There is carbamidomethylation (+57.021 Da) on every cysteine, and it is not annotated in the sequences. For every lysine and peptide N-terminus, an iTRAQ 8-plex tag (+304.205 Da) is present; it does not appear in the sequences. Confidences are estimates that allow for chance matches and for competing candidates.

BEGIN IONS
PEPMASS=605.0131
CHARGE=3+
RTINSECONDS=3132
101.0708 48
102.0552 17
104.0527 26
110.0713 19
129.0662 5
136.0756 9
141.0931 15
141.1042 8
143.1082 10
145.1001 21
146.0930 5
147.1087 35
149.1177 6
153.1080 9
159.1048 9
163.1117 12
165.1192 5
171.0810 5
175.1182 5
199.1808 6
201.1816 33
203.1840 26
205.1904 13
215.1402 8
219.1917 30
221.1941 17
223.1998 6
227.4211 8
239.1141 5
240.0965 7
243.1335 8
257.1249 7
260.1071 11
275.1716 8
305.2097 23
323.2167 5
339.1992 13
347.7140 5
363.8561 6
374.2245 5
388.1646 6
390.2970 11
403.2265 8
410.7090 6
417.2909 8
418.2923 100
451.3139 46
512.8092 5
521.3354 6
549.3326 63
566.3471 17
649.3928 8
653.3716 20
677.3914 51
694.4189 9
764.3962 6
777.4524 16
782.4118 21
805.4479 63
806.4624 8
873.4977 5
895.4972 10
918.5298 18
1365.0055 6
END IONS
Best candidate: LMQQLLESDK (confidence 99%)
Monoisotopic mass: 1812.0276 Da
Precursor mass error: -5.6 ppm
Backbone bonds with an ion: 8 of 9
Order not shown by the fragments: S8-D9
Interpreted peaks:
| m/z | ion |
|---|---|
| 451.31 | y(1) |
| 653.37 | y(3) |
| 782.41 | y(4) |
| 895.50 | y(5) |
| 418.29 | b(1) |
| 549.33 | b(2) |
| 677.39 | b(3) |
| 805.45 | b(4) |
| 918.53 | b(5) |
| 764.40 | y(4)-H2O |
| 390.30 | a(1) |
| 521.34 | a(2) |
| 649.39 | a(3) |
| 777.45 | a(4) |
| 243.13 | internal-LE |
| 388.16 | internal-MQQ |
| 101.07 | immonium Q |
| 102.06 | immonium E |
| 104.05 | immonium M |
| 305.21 | cleaved tag |

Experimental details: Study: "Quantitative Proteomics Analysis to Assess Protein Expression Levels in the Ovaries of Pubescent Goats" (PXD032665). The biological material was derived from Capra hircus. Peptides were produced with trypsin as the protease. Which instrument? Q Exactive HF.